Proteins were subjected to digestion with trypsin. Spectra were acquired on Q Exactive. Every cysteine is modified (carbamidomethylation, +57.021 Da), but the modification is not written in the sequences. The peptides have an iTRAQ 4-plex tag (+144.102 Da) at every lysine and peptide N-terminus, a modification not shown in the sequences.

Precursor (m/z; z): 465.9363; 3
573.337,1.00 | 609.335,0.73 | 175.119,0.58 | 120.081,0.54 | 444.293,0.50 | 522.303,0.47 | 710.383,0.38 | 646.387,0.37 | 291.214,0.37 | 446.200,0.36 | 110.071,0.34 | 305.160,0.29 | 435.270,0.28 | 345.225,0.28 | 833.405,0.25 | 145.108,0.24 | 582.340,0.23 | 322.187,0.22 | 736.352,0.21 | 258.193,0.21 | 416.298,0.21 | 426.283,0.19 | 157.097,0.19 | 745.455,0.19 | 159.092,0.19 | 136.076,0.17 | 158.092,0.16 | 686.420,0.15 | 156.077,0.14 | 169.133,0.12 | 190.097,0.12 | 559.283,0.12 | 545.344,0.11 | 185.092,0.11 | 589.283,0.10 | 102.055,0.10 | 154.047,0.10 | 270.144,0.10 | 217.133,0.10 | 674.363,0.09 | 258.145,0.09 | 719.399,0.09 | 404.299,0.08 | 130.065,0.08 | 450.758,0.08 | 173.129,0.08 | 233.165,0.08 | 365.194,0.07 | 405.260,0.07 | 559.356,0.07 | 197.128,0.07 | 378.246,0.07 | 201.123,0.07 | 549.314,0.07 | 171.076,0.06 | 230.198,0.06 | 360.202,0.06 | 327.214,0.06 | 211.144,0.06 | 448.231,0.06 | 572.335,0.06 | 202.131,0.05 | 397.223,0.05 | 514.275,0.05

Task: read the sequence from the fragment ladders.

Neutral mass 1394.787 Da (precursor m/z 465.9363, 3+).

y ions: C-terminus first, starting mass water plus a proton (19.018):
y1 175.119: +156.101 = R
y2 322.187: +147.068 = F
y3 435.270: +113.083 = L/I
y4 522.303: +87.033 = S
y5 609.335: +87.032 = S
y6 710.383: +101.048 = T
Last y ion to whole peptide (MH+): 685.41 = an open gap

b series | from N-terminus | start H+ (1.007):
b1 258.193: +257.186 = L/I with the terminal +144.10
b2 345.225: +87.032 = S
b3 444.293: +99.068 = V
b4 573.337: +129.044 = E
b5 686.420: +113.083 = L/I

The peptide comes out as LSVELTSSLFR, calculated mass 1394.789 Da. Caveat: nothing in these steps tells L from I.

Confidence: very strong, 99%
Peak labels:
- 102.055: immonium E
- 120.081: immonium F
- 145.108: intact tag
- 158.092: y1-17
- 173.129: internal-SL-28
- 175.119: y1
- 201.123: internal-SL
- 230.198: a1
- 258.193: b1
- 305.160: y2-17
- 322.187: y2
- 327.214: b2-18
- 345.225: b2
- 416.298: a3
- 426.283: b3-18
- 435.270: y3
- 444.293: b3
- 522.303: y4
- 545.344: a4
- 573.337: b4
- 609.335: y5
- 686.420: b5
- 710.383: y6